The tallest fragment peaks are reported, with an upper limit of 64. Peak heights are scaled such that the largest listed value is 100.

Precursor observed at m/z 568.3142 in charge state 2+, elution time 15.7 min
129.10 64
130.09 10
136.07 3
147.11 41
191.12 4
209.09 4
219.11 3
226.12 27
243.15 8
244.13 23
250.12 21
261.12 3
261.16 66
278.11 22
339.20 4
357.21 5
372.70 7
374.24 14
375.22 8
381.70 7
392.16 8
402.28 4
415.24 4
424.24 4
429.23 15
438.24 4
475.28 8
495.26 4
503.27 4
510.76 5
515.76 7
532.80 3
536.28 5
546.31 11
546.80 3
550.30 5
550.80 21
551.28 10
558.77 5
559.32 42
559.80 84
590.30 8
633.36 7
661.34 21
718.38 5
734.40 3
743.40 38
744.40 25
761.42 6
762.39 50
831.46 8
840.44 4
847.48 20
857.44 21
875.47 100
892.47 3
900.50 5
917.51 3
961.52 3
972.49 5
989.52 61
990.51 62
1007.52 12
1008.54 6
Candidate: AFRQSATLNK (confidence 0.99)
Mods: none; Chemical formula: C49H82N16O15; Theoretical neutral mass: 1134.6146 Da; Precursor error: -0.6 ppm; Measured neutral mass: 1134.614 Da; Order taken from the database: none
Peak assignments:
  147.11 y1
  261.16 y2
  374.24 y3
  475.28 y4
  633.36 y6
  761.42 y7
  917.51 y8
  532.80 y9^2
  219.11 b2
  375.22 b3
  503.27 b4
  590.30 b5
  661.34 b6
  762.39 b7
  381.70 b7^2
  875.47 b8
  438.24 b8^2
  989.52 b9
  495.26 b9^2
  129.10 y1-18
  130.09 y1-17
  243.15 y2-18
  244.13 y2-17
  357.21 y3-17
  743.40 y7-18
  744.40 y7-17
  900.50 y8-17
  372.70 b7-18^2
  429.23 b8-18^2
  972.49 b9-17
  191.12 a2
  734.40 a7
  847.48 a8
  961.52 a9
  559.32 parent-18^2
  559.80 parent-17^2

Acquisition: Sample details: run type: standard. Fragmentation method: HCD. Source: synthetic peptides.